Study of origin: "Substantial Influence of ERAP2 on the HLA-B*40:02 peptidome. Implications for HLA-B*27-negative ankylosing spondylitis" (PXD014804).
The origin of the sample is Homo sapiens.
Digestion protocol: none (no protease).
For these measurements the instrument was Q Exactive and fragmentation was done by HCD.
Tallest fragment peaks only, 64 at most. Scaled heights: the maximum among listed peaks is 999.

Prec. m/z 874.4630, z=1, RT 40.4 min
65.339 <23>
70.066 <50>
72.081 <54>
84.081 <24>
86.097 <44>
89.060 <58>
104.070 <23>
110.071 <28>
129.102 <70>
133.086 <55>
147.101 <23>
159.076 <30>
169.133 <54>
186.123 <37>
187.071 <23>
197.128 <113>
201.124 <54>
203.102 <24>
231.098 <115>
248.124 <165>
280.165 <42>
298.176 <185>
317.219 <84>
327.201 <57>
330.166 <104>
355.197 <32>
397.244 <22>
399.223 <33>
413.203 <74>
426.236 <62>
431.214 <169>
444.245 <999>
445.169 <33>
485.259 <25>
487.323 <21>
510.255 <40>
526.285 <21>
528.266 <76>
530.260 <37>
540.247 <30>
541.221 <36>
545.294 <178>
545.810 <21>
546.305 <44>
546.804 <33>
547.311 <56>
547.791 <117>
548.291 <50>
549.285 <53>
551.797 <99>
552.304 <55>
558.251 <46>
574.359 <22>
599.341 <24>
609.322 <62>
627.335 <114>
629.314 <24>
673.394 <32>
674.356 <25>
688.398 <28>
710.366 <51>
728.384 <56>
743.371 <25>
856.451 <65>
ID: GENSGIGKL
Match confidence: 90%
Molecular formula: C36H63N11O14 | Calculated monoisotopic mass: 873.4556 Da | Matched intensity: 12% | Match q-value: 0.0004 | Protein match: Mis18-binding protein 1 (MIS18BP1, Q6P0N0) | Location: 1101-1109 | Species: Homo sapiens | Precursor neutral mass: 873.456 Da
Fragment assignments:
84.081	immonium K-NH3
86.097	immonium L/I
159.076	a2
187.071	b2
317.219	y3
445.169	b5
487.323	y5
530.260	a6
540.247	b6-H2O
541.221	b6-NH3
558.251	b6
574.359	y6
688.398	y7
743.371	b8
856.451	parent-H2O